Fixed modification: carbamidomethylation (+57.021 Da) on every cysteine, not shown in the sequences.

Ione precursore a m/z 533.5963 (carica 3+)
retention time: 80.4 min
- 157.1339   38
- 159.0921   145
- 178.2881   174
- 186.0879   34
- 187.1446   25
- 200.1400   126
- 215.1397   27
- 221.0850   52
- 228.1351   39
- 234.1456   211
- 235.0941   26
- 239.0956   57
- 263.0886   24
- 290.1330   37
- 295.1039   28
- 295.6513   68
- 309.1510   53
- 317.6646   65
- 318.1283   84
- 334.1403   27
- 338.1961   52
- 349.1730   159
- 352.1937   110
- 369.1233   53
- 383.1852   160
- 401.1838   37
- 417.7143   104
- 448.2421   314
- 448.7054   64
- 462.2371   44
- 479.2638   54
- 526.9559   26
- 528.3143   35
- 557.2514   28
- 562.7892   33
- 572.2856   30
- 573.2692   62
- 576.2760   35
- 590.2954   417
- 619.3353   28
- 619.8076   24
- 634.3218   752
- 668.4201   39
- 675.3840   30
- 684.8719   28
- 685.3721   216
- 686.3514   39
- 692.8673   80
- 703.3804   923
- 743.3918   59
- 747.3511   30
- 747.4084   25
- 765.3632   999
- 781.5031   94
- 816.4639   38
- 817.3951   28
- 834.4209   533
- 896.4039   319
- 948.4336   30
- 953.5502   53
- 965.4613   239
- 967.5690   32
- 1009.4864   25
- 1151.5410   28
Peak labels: y2+ = 234.1456 | y3+ = 349.1730 | y4+ = 448.2421 | y5+ = 634.3218 | y5++ = 317.6646 | y6+ = 765.3632 | y6++ = 383.1852 | y7+ = 896.4039 | y7++ = 448.7054 | y8+ = 1009.4864 | b4+ = 462.2371 | b5+ = 590.2954 | b5++ = 295.6513 | b6+ = 703.3804 | b6++ = 352.1937 | b7+ = 834.4209 | b7++ = 417.7143 | b8+ = 965.4613 | b9+ = 1151.5410 | b9++ = 576.2760 | y5-NH3++ = 309.1510 | y6-H2O+ = 747.3511 | b5-H2O+ = 572.2856 | b5-NH3+ = 573.2692 | b6-H2O+ = 685.3721 | b6-NH3+ = 686.3514 | b7-NH3+ = 817.3951 | b8-NH3+ = 948.4336 | a6+ = 675.3840 | internal MM-CO = 235.0941 | internal MM = 263.0886 | internal MW-CO = 290.1330 | internal MW = 318.1283 | internal GFE = 334.1403 | internal WVD = 401.1838 | immonium W = 159.0921
Peptide: KGFEQLMMWVDSK
Match confidence: confident, 99%
Other contenders: none close
Calculated monoisotopic mass: 1597.7633 Da
Explained intensity: 82%
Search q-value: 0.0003
Measured neutral mass: 1597.767 Da
Residues the ladder does not order: K1-E4, S12-K13

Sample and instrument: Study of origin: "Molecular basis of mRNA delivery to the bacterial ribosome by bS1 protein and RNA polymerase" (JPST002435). The biological source of the sample is Escherichia coli. Sample conditions: fraction: peptide SEC fraction 10. Proteins were subjected to digestion with trypsin. Fragmentation: HCD; instrument: Orbitrap Fusion Lumos.